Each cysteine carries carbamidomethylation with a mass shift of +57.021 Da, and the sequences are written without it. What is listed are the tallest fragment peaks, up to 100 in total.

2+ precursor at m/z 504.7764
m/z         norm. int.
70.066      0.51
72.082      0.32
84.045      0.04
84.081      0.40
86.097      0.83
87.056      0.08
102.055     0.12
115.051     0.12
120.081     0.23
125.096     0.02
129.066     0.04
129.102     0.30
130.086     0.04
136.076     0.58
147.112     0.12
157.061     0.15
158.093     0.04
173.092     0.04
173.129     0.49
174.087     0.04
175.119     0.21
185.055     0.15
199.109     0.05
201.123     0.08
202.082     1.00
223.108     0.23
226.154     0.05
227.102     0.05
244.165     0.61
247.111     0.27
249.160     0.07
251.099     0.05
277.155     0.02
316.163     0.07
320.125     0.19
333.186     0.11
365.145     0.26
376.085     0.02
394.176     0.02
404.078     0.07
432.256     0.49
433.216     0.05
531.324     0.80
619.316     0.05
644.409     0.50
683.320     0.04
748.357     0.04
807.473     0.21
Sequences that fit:
1) SNYLVVTGR: 99%
Elemental formula: C44H73N13O14 | Bonds covered: 6 of 8 | Protein match: Prolyl endopeptidase (LMXM_09_0770, E9AMS8) | Protein's organism: Leishmania mexicana | Precursor neutral mass: 1007.538 Da | Order not fixed by the main ion series: S1-N2, T7-G8
Marked peaks: 202.082 -> b2, 86.097 -> Imm-L/I, 531.324 -> y5, 136.076 -> Imm-Y, 644.409 -> y6, 173.129 -> internal-VT-CO, 432.256 -> y4, 72.082 -> Imm-V, 365.145 -> b3, 175.119 -> y1, 807.473 -> y7, 185.055 -> b2-NH3, 333.186 -> y3, 87.056 -> Imm-N, 201.123 -> internal-VT, 249.160 -> internal-YL-CO, 316.163 -> y3-NH3, 174.087 -> a2, 158.093 -> y1-NH3, 277.155 -> internal-YL

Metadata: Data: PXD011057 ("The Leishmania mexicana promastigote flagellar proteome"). Sampled organism(s): Leishmania mexicana MHOM/GT/2001/U1103. Conditions of this sample: run type: fraction series; time: promastigote stage; material: deflagellated cell bodies; extract: detergent-soluble (1% octylglucoside supernatant); fraction: gel slice 3. Cleavage enzyme: trypsin. Instrument = Q Exactive.